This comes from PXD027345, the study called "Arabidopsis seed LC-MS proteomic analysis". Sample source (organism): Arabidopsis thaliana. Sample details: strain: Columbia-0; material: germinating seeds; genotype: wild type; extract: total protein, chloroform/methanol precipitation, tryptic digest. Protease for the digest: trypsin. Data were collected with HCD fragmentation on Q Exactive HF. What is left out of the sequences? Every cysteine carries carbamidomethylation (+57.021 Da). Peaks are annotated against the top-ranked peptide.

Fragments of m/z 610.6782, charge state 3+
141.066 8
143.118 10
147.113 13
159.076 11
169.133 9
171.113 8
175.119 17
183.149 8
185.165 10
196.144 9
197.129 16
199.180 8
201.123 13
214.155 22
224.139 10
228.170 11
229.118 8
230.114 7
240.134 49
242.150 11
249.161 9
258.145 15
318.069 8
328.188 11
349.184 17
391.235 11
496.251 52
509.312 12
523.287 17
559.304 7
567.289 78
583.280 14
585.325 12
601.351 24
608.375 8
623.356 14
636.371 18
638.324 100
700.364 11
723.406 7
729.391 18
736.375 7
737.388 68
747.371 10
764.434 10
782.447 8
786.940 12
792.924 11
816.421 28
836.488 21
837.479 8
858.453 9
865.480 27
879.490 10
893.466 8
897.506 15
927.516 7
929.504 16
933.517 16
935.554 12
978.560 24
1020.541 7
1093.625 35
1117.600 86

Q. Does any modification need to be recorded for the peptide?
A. No modifications to list.

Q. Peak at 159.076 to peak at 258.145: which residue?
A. The separation is 99.069, consistent with valine (V) at residue mass 99.068.

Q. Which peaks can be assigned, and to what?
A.
638.324: y6
1117.600: y11
567.289: y5
737.388: y7
496.251: y4
240.134: b3-H2O
1093.625: b11
349.184: y3
175.119: y1
197.129: internal-PV
933.517: y9
258.145: b3
897.506: b9
623.356: y12²⁺
201.123: internal-TV
585.325: b6
786.940: y15²⁺
159.076: b2
242.150: internal-VAA
228.170: internal-VK
328.188: internal-VLD
143.118: internal-VA-CO
879.490: b9-H2O
169.133: internal-PV-CO
229.118: internal-LD
141.066: b2-H2O
171.113: internal-VA
1020.541: y10
559.304: y11²⁺

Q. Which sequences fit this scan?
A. GTVLDVKPSPVVAAFSSR
Match probability: 0.99

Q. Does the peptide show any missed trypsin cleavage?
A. Missed cleavages: none.